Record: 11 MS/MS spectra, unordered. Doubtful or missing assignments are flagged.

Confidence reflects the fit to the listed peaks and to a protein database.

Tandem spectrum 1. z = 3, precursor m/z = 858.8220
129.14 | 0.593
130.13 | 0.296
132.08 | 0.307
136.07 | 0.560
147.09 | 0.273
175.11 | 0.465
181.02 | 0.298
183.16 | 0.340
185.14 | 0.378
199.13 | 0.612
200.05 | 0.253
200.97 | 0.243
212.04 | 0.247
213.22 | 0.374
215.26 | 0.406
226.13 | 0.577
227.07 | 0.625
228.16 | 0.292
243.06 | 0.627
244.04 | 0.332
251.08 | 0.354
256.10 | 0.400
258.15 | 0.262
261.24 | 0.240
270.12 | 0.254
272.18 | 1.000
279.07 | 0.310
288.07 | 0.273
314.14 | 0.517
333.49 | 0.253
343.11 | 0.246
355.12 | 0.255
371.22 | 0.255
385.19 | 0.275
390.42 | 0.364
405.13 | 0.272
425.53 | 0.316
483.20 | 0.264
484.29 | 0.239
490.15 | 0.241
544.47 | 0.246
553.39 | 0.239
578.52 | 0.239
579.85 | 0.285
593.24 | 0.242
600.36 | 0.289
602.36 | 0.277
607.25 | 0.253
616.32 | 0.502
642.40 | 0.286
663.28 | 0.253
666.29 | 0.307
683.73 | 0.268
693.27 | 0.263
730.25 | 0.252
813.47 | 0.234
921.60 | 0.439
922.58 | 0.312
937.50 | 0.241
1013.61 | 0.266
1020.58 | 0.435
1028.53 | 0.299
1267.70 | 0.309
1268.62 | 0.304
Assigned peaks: none
Possible sequences: none found

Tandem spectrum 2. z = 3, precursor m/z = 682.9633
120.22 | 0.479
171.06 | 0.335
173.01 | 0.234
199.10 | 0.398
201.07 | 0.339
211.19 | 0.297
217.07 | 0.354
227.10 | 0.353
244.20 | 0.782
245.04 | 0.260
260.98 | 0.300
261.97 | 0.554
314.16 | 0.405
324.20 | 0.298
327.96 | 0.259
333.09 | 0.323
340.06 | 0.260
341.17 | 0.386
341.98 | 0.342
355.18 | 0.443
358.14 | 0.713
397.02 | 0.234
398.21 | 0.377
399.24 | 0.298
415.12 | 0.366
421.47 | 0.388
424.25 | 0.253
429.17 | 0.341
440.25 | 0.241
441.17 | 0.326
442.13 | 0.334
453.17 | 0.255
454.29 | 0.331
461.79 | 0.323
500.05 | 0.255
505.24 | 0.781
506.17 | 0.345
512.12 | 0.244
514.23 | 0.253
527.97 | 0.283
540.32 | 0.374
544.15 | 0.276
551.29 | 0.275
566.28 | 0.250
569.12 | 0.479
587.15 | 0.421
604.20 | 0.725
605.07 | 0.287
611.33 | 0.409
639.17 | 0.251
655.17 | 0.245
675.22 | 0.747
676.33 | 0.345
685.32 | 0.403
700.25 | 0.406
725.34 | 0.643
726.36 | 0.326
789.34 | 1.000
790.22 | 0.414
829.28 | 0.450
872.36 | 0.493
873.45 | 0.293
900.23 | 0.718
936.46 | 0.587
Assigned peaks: 120.22 is imm(F) | 173.01 is b2 | 244.20 is y2 | 340.06 is b3 | 358.14 is y3 | 500.05 is b9 2+ | 505.24 is y4 | 506.17 is y4 iso1 | 587.15 is b6-H3PO4 | 604.20 is y5 | 605.07 is y5 iso1 | 675.22 is y6 | 676.33 is y6 iso1 | 685.32 is b6 | 700.25 is b7-H3PO4 | 789.34 is y7 | 790.22 is y7 iso1 | 829.28 is b8-H3PO4 | 936.46 is y8
Possible sequences:
  GDS(ph)ETDLEALFNAVM(ox)NPK, probability 55%
  GDSET(ph)DLEALFNAVM(ox)NPK, probability 45%
Localization is not certain.
Protein's organism: Mus musculus

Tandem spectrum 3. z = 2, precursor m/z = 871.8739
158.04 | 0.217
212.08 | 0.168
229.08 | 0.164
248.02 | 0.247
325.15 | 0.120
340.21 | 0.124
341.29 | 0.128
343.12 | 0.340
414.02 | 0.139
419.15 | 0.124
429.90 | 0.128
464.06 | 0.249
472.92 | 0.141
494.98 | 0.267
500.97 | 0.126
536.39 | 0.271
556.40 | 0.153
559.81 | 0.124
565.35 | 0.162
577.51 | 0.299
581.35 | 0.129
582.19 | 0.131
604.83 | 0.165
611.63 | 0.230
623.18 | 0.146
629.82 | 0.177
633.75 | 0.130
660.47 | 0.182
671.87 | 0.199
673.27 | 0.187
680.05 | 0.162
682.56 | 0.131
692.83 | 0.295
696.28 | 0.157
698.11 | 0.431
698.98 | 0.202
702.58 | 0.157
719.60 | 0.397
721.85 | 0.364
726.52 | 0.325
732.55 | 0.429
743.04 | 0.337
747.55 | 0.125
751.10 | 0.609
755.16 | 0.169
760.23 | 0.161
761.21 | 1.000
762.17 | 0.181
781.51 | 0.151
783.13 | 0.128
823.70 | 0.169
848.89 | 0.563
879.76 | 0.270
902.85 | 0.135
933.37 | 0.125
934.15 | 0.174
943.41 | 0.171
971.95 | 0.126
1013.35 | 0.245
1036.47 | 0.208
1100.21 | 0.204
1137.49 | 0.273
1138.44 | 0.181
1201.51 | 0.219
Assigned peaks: none
Possible sequences: no confident match

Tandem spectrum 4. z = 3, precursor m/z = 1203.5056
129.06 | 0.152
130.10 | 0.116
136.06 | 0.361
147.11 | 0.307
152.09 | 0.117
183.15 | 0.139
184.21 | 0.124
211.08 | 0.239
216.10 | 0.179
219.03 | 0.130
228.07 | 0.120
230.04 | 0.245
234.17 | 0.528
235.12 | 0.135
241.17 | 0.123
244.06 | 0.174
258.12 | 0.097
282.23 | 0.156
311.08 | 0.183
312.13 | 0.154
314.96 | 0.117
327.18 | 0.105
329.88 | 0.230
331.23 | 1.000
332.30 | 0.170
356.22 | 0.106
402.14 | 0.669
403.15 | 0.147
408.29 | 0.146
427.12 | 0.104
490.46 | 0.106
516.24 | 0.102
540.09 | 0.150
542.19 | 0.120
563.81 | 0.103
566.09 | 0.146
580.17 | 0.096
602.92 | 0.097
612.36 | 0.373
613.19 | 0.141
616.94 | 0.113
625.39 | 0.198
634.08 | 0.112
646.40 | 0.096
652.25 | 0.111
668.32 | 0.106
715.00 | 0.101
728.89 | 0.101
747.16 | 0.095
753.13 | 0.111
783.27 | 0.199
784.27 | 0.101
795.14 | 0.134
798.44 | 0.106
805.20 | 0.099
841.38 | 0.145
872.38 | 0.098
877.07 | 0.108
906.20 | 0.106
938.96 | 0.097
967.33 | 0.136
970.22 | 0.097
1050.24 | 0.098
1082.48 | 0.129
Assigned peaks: none
Possible sequences: no confident match

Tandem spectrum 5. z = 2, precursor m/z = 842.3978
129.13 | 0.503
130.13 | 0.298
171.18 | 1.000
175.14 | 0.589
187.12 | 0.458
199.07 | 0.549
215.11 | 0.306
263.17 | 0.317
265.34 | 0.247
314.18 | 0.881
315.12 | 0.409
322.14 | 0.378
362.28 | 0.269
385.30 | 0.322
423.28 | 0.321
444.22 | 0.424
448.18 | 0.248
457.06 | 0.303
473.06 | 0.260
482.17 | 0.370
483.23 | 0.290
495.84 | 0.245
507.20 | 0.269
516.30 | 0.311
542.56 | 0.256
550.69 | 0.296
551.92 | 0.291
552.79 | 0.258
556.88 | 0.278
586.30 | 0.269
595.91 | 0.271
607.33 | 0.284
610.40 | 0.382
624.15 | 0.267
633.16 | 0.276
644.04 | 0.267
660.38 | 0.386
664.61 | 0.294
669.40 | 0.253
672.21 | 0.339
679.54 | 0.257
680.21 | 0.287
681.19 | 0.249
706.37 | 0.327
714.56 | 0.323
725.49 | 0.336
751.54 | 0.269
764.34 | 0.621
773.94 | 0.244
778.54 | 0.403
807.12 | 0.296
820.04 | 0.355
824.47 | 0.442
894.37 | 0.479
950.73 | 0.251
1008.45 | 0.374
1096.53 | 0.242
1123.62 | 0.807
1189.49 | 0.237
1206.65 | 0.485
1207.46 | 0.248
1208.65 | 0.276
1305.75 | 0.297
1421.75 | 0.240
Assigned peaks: 171.18 is a2 | 175.14 is y1 | 199.07 is b2 | 314.18 is b3 | 322.14 is y2 | 423.28 is y3 | 448.18 is y7 2+ | 495.84 is y8-H2O 2+ | 894.37 is y7 | 1008.45 is y8 | 1123.62 is y9
Possible sequences:
  VVDVM(ox)DNSQQQTFR with an M+1 precursor, probability 99%
Formula: C69H111N21O26S; Bond coverage: 8 of 13; Protein's organism: Mus musculus

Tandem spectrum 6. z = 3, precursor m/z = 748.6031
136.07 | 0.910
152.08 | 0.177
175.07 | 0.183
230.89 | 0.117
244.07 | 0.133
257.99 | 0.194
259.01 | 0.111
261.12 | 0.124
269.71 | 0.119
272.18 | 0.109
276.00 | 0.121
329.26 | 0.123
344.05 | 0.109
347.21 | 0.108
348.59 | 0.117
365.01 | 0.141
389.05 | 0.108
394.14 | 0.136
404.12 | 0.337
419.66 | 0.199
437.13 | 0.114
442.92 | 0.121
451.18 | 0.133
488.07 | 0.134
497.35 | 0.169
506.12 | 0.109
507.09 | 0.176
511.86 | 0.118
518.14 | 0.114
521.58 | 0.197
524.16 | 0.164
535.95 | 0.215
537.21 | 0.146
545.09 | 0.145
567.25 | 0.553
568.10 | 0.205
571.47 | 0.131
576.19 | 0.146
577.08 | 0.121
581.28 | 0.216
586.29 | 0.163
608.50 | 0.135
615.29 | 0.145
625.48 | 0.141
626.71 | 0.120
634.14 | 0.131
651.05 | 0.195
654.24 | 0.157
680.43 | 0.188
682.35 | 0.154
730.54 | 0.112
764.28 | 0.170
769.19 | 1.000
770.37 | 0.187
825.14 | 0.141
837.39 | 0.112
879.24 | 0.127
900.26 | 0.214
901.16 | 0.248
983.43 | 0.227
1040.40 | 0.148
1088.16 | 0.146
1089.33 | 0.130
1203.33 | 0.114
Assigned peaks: 136.07 is imm(Y) | 175.07 is y1 | 257.99 is b3-H3PO4 | 347.21 is y3 | 404.12 is y4 | 521.58 is b9-H3PO4 2+ | 524.16 is y9 2+ | 567.25 is y5 | 568.10 is y5 iso1 | 634.14 is b5 or y11 2+ | 651.05 is b6-H3PO4 | 682.35 is y6 | 764.28 is b7-H3PO4 | 769.19 is y7 | 770.37 is y7 iso1 | 879.24 is b8-H3PO4 | 900.26 is y8 or b16-H3PO4 2+
Possible sequences:
  S(ph)MGYDDLDYGM(ox)MSDYGTAR, probability 85%
  S(ph)MGYDDLDYGMM(ox)SDYGTAR, probability 10%
Localization is not certain.
Formula: C89H131N22O38PS3; Precursor mass error: -0.9 ppm; Bond coverage: 7 of 18; Protein's organism: Mus musculus

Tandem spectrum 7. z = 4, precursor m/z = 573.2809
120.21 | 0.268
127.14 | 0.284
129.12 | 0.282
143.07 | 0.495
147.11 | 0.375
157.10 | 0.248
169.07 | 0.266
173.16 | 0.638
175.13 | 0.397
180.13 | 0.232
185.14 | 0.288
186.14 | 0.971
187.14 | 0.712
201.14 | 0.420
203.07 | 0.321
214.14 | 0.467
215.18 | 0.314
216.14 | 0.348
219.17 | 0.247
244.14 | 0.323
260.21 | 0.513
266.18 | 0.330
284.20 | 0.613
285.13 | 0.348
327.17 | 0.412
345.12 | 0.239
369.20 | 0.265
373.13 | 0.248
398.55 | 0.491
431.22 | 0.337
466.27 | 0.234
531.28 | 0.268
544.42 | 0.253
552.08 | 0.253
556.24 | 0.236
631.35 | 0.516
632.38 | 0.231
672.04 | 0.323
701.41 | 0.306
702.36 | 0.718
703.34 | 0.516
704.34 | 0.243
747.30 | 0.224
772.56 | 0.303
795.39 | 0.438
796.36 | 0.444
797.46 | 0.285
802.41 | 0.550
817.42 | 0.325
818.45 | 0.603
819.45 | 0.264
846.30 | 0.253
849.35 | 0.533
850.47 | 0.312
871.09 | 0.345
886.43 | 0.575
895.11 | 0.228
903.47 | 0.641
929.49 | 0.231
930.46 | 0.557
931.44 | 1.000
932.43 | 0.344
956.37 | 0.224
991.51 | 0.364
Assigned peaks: 120.21 is imm(F) | 129.12 is y1-H2O | 147.11 is y1 | 173.16 is a2 | 201.14 is b2 | 266.18 is y2-H2O | 284.20 is y2 | 373.13 is b4 | 431.22 is y3 | 544.42 is y4 | 631.35 is y5 | 632.38 is y5 iso1 | 672.04 is y11 2+ or b12 2+ | 702.36 is y6 | 747.30 is b7 | 772.56 is y13 2+ | 846.30 is y14 2+ | 849.35 is y7 | 850.47 is y7 iso1 | 930.46 is b17 2+
Possible sequences:
  ISDGINM(ox)NSHQEVFASLFHK, probability 99%
Formula: C100H152N28O32S; Precursor mass error: +4.2 ppm; Bond coverage: 11 of 19; Protein's organism: Mus musculus

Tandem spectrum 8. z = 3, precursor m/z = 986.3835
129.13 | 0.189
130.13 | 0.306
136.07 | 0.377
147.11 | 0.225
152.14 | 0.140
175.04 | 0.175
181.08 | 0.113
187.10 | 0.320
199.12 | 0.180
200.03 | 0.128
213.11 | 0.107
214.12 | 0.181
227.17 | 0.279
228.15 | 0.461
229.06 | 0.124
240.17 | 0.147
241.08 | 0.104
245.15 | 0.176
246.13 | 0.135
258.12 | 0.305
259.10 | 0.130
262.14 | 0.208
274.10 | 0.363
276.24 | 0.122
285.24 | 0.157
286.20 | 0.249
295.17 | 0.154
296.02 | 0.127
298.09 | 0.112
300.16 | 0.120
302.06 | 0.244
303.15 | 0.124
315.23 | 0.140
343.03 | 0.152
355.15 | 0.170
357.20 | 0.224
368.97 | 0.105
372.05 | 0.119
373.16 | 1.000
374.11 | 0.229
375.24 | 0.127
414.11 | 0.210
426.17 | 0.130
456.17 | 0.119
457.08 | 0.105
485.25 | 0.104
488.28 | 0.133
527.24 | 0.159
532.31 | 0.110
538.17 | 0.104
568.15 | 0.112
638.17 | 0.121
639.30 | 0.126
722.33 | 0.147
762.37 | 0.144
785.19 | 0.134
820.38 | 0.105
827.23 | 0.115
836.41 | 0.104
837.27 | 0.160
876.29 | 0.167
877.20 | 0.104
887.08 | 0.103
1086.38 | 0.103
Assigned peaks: none
Possible sequences: no reliable match

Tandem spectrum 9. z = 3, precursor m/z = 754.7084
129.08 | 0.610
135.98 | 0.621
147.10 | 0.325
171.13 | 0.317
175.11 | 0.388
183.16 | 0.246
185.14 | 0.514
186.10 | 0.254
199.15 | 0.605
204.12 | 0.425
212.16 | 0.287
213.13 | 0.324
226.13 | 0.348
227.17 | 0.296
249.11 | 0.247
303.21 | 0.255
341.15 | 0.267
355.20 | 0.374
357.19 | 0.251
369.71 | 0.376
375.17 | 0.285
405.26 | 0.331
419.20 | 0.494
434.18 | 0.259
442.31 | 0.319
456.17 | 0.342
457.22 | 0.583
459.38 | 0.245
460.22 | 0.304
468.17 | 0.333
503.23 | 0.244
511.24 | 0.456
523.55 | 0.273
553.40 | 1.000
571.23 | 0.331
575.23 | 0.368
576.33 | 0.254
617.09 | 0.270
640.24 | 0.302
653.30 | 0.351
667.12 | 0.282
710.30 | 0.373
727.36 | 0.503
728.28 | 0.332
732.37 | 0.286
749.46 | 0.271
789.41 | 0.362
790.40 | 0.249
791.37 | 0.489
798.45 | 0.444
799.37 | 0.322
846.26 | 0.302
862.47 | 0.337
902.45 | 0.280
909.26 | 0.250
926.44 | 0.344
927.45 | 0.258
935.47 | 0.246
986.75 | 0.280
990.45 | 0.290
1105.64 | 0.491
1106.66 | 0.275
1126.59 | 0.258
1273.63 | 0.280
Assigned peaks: none
Possible sequences: no reliable match

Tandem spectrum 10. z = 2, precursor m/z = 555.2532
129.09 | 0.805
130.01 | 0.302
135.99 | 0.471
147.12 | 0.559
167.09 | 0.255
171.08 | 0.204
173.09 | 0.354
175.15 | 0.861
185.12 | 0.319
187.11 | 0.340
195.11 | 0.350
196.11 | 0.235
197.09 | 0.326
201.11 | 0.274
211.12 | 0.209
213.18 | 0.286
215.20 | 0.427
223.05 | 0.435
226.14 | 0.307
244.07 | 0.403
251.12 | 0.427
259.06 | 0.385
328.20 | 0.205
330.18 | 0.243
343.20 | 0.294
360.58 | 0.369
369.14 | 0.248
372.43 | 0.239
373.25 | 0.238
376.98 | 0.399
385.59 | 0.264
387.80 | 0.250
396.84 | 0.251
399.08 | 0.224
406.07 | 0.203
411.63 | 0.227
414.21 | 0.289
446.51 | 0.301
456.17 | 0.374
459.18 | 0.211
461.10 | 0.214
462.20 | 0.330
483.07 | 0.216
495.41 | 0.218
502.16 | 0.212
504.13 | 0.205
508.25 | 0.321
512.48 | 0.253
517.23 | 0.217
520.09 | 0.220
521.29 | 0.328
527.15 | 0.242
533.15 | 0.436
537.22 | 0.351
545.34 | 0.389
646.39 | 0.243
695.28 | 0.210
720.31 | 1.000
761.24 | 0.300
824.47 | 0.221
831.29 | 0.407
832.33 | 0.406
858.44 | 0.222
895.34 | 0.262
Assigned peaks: 175.15 is y1 | 259.06 is b2-H2O | 330.18 is b3-H2O | 462.20 is y4 | 533.15 is y5 | 646.39 is y6 | 761.24 is y7 | 832.33 is y8
Possible sequences:
  EM(ox)ADIAEASR with an M+1 precursor, probability 99%
Formula: C43H73N13O19S; Bond coverage: 6 of 9; Protein's organism: Mus musculus

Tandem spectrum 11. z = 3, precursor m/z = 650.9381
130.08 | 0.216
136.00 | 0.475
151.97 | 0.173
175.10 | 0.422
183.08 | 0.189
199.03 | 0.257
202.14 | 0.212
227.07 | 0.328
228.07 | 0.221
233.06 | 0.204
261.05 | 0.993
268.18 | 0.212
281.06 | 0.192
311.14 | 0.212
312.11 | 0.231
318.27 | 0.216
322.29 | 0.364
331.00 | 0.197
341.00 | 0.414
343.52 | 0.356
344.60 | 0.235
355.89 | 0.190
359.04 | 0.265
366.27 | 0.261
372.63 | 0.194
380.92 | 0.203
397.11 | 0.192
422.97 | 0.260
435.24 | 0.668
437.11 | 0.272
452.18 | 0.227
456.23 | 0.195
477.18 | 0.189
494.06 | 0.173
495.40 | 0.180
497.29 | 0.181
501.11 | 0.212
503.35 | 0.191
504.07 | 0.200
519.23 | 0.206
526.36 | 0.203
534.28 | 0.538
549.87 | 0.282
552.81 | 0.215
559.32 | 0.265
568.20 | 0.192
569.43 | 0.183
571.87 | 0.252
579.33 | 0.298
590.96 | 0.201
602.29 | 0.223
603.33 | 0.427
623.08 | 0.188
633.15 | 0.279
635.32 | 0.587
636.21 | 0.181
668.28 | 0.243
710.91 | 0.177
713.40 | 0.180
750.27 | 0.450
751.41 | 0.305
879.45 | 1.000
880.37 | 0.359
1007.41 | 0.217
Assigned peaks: none
Possible sequences: unassigned

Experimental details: Species of origin: Mus musculus. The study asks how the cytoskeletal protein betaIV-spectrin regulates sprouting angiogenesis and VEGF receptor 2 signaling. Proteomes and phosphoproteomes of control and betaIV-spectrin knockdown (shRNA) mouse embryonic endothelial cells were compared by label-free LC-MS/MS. Instrument: Orbitrap Fusion Lumos. Fragments were measured at unit resolution, so match them within 0.5 m/z.